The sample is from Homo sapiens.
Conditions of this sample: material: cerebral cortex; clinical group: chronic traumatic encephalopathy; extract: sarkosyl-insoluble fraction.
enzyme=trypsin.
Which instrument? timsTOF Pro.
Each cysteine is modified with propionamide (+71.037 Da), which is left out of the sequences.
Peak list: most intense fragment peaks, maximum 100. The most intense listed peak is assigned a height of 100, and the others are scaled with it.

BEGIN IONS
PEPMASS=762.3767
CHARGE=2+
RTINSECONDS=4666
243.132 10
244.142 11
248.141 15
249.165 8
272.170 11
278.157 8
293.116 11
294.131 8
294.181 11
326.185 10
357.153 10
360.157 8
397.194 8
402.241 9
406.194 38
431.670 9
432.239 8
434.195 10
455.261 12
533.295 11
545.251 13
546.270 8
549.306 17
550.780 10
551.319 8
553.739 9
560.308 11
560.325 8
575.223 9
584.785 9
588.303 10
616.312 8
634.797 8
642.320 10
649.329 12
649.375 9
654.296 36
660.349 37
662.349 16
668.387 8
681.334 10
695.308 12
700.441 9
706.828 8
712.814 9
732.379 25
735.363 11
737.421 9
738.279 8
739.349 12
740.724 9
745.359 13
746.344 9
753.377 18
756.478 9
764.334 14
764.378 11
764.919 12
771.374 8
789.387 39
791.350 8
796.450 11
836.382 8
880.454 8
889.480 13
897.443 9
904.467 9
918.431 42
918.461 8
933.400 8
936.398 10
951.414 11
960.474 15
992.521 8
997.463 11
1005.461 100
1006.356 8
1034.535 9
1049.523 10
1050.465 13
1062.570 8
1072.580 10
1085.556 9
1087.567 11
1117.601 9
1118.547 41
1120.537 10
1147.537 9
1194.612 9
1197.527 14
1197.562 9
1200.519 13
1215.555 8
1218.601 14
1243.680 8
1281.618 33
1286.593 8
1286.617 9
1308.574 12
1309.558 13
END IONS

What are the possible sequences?
IEYLSEELDAWR
Certainty: 99%
Other contenders: none found

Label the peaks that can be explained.
243.132,b2
406.194,b3
432.239,y3
550.780,y9-H2O++
588.303,b5-H2O
660.349,y5
735.363,b6
753.377,p-H2O++
771.374,y6-H2O
789.387,y6
918.431,y7
1005.461,y8
1118.547,y9
1281.618,y10

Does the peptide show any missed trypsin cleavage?
No site was missed.

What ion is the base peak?
That's y8 at m/z 1005.461, in other words the last 8 residues (SEELDAWR), charge 1+.

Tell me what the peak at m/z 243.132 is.
At m/z 243.132: b2, corresponding to the first 2 residues (IE), charge 1+.